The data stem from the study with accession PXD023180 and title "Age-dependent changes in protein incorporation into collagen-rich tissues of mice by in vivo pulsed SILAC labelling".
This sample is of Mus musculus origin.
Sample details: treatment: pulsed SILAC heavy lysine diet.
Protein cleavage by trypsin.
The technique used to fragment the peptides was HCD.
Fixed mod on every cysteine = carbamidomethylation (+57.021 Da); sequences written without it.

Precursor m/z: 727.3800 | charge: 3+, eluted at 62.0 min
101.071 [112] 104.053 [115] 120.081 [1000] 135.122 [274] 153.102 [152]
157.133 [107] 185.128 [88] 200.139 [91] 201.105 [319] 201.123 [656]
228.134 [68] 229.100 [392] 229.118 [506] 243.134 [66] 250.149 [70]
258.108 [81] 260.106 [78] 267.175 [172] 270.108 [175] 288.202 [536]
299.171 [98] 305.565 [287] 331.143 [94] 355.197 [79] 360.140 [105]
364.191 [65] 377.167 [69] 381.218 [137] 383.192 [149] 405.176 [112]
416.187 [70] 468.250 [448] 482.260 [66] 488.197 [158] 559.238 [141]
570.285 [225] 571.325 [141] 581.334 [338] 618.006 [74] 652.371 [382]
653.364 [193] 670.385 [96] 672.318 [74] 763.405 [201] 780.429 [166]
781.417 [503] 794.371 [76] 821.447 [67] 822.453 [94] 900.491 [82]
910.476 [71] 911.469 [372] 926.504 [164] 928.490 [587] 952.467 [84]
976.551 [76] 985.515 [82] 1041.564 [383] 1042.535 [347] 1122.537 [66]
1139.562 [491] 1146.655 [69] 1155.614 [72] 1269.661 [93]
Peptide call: K(+6)IEFEQFLPMMQAISNNK(+6)
Estimated confidence: almost certain, 99%
PTMs: a heavy SILAC label on K1 and a heavy SILAC label on K18
Elemental formula: C85[13C]12H154N24O28S2
Monoisotopic mass: 2179.1208 Da
Error: -1.2 ppm
Bonds covered: 11 of 17
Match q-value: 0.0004
Taxon: Mus musculus
Observed mass: 2179.118 Da
Residues the ladder does not order: K1-E5, P9-M10, N17-K18
What each peak is:
101.071 [112](Imm-Q) 104.053 [115](Imm-M) 120.081 [1000](Imm-F) 135.122 [274](y1-H2O) 153.102 [152](n/a)
157.133 [107](int(AI-CO)) 185.128 [88](int(AI)) 200.139 [91](n/a) 201.105 [319](int(PM-CO)) 201.123 [656](int(IS))
228.134 [68](n/a) 229.100 [392](int(PM)) 229.118 [506](n/a) 243.134 [66](int(IE)) 250.149 [70](y2-NH3)
258.108 [81](int(EQ)) 260.106 [78](int(MQ)) 267.175 [172](y2) 270.108 [175](n/a) 288.202 [536](n/a)
299.171 [98](n/a) 305.565 [287](n/a) 331.143 [94](int(MQA)) 355.197 [79](n/a) 360.140 [105](int(PMM))
364.191 [65](y3-NH3) 377.167 [69](n/a) 381.218 [137](y3) 383.192 [149](n/a) 405.176 [112](int(FEQ))
416.187 [70](n/a) 468.250 [448](y4) 482.260 [66](n/a) 488.197 [158](int(PMMQ)) 559.238 [141](int(PMMQA))
570.285 [225](y10²⁺) 571.325 [141](n/a) 581.334 [338](y5) 618.006 [74](n/a) 652.371 [382](y6)
653.364 [193](b5) 670.385 [96](n/a) 672.318 [74](int(PMMQAI)) 763.405 [201](b6-H2O) 780.429 [166](y7)
781.417 [503](b6) 794.371 [76](n/a) 821.447 [67](n/a) 822.453 [94](n/a) 900.491 [82](a7)
910.476 [71](b7-H2O) 911.469 [372](y8) 926.504 [164](n/a) 928.490 [587](b7) 952.467 [84](n/a)
976.551 [76](n/a) 985.515 [82](n/a) 1041.564 [383](b8) 1042.535 [347](n/a) 1122.537 [66](y10-NH3)
1139.562 [491](y10) 1146.655 [69](n/a) 1155.614 [72](n/a) 1269.661 [93](b10)